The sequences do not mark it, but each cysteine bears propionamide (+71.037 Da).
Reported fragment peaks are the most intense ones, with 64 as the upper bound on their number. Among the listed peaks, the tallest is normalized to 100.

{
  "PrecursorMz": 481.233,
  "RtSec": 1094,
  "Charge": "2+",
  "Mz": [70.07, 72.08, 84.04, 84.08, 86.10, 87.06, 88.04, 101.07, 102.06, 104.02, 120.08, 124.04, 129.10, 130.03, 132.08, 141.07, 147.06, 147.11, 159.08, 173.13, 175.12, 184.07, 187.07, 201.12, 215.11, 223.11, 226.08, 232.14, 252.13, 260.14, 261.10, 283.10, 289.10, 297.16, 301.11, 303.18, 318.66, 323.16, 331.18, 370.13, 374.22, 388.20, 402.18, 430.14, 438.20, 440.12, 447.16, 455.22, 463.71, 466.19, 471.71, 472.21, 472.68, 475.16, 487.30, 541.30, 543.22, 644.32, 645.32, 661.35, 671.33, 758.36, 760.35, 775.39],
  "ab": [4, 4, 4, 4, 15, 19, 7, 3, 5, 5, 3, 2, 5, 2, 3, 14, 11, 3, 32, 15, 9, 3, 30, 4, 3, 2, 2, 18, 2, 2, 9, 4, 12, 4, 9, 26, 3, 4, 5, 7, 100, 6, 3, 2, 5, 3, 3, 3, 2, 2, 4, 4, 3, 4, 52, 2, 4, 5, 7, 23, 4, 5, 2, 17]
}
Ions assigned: 175.12 = y(1)+ +R; 232.14 = y(2)+ +G; 303.18 = y(3)+ +A; 374.22 = y(4)+ +A; 487.30 = y(5)+ +I; 661.35 = y(6)+ +C; 331.18 = y(6)++; 775.39 = y(7)+ +N; 388.20 = y(7)++; 187.07 = b(2)+ +GE; 301.11 = b(3)+ +N; 475.16 = b(4)+ +C; 215.11 = y(2)-NH3+; 644.32 = y(6)-NH3+; 758.36 = y(7)-NH3+; 283.10 = b(3)-H2O+; 159.08 = a(2)+; 447.16 = a(4)+; 261.10 = int NC-CO; 289.10 = int NC; 402.18 = int NCI; 84.04 = imm. E-H2O; 86.10 = imm. L/I; 87.06 = imm. N; 102.06 = imm. E
Call: GENCIAAGR
Estimated confidence: fairly high
Modifications: only the fixed ones | Backbone bonds with an ion: 7 of 8 | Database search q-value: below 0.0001

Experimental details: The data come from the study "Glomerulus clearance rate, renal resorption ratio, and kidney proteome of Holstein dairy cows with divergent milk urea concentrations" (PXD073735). The biological material was derived from Bos taurus. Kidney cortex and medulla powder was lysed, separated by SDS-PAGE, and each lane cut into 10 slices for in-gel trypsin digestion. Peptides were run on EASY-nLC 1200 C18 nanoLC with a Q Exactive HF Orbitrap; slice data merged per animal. Sample details: strain: German Holstein; material: kidney cortex and medulla; medium: total mixed ration, 15% crude protein. The proteins had been digested by trypsin. Instrument of acquisition: Q Exactive HF.